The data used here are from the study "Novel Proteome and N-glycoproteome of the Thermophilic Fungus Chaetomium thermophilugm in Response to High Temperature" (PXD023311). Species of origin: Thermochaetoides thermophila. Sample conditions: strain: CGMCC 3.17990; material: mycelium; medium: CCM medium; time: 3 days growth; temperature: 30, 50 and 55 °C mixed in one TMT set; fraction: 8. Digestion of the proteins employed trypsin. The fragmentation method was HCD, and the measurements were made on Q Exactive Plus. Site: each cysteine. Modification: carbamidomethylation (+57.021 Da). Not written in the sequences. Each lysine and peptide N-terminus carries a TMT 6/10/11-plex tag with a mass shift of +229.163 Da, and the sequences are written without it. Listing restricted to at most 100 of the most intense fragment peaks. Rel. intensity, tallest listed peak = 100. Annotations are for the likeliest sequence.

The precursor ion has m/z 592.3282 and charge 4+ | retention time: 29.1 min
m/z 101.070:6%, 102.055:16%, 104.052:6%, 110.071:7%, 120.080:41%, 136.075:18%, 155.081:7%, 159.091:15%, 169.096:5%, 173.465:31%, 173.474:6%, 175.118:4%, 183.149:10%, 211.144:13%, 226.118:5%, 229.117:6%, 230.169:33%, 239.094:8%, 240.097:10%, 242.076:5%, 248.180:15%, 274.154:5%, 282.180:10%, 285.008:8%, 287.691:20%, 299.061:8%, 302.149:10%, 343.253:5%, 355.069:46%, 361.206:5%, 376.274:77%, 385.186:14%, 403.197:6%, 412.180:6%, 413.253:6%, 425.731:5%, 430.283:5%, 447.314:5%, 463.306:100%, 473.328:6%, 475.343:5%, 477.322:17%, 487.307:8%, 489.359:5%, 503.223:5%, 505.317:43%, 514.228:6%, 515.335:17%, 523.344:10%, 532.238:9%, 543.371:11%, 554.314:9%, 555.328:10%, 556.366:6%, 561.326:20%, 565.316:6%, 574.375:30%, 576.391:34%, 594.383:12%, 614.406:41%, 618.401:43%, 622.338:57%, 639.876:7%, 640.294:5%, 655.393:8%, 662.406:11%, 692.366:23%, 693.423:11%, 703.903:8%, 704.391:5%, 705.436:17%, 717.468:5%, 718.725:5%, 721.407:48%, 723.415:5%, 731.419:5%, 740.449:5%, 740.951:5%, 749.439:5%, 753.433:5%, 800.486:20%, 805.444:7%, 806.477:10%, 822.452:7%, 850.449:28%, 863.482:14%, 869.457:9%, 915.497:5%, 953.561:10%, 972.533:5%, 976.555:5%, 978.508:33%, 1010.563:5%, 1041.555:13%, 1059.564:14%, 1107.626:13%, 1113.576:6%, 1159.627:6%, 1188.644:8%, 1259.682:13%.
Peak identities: 101.070 is immonium Q; 102.055 is immonium E; 120.080 is immonium F; 226.118 is internal-APG; 230.169 is intact tag; 282.180 is internal-PLA; 302.149 is internal-PGF; 376.274 is y1; 403.197 is internal-PGFT; 463.306 is y2; 532.238 is internal-PGFTE; 554.314 is y8(2+); 565.316 is b3; 576.391 is y3; 622.338 is b4; 705.436 is y4; 721.407 is b5; 806.477 is y5; 822.452 is a6; 850.449 is b6; 978.508 is b7; 1010.563 is y7; 1107.626 is y8; 1188.644 is b9; 1259.682 is b10
ID: TSFGVEQPLAPGFTEISK
Probability: 99%
Close rivals: n/a
PTMs: only the fixed ones
Elemental formula: C103[13C]8H174N22[15N]2O32
Monoisotopic mass: 2365.2935 Da
Precursor error: -4.1 ppm
Intensity explained: 42%
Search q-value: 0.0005
Protein match: 60S ribosomal protein L13 (CTHT_0045000, G0S992)
Order not fixed by the main ion series: T1-F3, P8-L9, G12-F13